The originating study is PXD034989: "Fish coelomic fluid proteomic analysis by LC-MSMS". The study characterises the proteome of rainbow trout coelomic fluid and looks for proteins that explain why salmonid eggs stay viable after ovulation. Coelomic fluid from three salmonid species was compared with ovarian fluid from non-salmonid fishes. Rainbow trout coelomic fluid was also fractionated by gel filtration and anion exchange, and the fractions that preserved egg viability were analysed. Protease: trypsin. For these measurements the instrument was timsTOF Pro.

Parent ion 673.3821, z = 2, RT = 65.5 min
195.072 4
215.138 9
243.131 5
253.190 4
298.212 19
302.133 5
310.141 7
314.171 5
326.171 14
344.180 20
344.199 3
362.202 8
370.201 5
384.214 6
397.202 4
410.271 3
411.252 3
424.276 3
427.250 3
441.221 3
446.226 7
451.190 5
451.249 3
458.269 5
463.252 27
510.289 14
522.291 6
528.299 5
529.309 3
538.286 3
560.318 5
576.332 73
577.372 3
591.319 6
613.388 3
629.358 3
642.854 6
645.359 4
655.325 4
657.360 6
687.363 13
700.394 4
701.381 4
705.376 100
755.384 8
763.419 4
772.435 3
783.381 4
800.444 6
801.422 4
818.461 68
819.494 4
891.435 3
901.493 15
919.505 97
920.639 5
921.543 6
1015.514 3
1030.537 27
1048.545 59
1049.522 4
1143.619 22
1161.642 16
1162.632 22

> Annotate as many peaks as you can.
- internal TL, 215.138
- internal LE, 243.131
- b3, 298.212
- y6-H2O²⁺, 344.180
- y3, 362.202
- b4, 427.250
- y4-NH3, 446.226
- y8-H2O²⁺, 451.249
- y4, 463.252
- b5-H2O, 510.289
- b5, 528.299
- y5, 576.332
- y11-NH3²⁺, 629.358
- y6-H2O, 687.363
- y6, 705.376
- y7-H2O, 800.444
- y7-NH3, 801.422
- y7, 818.461
- y8-H2O, 901.493
- y8, 919.505
- y9-H2O, 1030.537
- y9, 1048.545
- y10-H2O, 1143.619
- y10, 1161.642

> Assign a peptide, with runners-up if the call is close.
ALLETLELTNTK
Confidence in the match: near certain
Other possibilities: nothing close

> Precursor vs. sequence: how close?
The error is -0.3 ppm, given a calculated m/z of 673.3823.

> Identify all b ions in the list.
b3, b4 and b5.

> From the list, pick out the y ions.
y3, y4, y5, y6, y7, y8, y9 and y10.